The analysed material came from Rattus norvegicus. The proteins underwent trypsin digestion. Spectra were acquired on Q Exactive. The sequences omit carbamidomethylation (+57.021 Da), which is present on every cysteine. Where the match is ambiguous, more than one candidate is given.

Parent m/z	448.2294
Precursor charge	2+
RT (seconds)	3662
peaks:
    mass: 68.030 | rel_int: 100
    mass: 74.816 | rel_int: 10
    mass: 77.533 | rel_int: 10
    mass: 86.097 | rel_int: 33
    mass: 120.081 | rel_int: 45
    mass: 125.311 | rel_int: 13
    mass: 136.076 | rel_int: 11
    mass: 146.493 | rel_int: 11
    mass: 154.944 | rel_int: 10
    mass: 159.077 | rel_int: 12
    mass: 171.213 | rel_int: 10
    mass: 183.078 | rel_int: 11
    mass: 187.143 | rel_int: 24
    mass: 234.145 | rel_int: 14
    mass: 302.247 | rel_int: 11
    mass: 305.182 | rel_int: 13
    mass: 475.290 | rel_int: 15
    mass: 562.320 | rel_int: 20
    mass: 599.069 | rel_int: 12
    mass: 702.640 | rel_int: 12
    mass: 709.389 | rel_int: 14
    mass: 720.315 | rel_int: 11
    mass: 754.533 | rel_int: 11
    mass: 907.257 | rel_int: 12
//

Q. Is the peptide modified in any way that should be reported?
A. Modifications to report: none.

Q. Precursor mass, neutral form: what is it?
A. 894.444 Da, calculated as (m/z − 1.00728) × 2.

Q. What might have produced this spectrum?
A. ADFSGIASK [very strong]

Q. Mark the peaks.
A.
86.097  immonium L/I
120.081  immonium F
159.077  a2
234.145  y2
305.182  y3
475.290  y5
562.320  y6
709.389  y7

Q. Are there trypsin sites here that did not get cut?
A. No missed cleavages.